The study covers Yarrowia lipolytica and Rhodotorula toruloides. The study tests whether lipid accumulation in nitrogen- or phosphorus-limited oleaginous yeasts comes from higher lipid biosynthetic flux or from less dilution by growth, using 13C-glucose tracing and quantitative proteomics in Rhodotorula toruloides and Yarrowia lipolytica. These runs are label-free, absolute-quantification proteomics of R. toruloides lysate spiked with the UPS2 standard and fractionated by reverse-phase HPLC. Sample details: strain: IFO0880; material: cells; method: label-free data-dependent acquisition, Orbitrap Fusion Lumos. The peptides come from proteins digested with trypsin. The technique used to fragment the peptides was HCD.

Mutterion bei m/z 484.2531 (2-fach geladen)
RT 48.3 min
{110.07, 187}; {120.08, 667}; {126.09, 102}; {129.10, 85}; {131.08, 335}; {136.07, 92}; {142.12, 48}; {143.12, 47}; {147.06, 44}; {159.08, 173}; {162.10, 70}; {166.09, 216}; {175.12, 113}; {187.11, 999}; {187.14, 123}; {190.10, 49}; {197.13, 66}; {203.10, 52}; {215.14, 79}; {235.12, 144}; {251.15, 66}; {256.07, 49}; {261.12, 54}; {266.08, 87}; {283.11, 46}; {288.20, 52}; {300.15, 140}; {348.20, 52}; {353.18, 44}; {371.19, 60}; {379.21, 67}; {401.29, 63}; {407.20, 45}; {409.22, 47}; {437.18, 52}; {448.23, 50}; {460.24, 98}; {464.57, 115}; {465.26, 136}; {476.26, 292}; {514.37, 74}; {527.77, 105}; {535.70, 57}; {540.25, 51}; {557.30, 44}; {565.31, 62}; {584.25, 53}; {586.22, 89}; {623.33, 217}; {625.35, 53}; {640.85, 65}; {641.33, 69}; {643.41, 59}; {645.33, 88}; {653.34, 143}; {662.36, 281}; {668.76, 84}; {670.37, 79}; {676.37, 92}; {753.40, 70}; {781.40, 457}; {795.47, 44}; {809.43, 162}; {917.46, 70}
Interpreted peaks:
* 187.11 = y2 +PA
* 565.31 = y5 +HLQ
* 662.36 = y6 +P
* 809.43 = y7 +F
* 159.08 = b2 +SA
* 540.25 = b5 +FPH
* 653.34 = b6 +L
* 781.40 = b7 +Q
* 645.33 = y6-NH3
* 131.08 = a2
* 625.35 = a6
* 753.40 = a7
* 235.12 = internal PH
* 251.15 = internal HL
* 348.20 = internal PHL
* 379.21 = internal HLQ
* 476.26 = internal PHLQ
* 110.07 = imm H
* 120.08 = imm F
Rank 1: SAFPHLQPA
Confidence: 0.99
Molecular formula: C45H66N12O12 | Mass error: -0.7 ppm | Matched intensity: 55% | Cleavage: one end was not made by the enzyme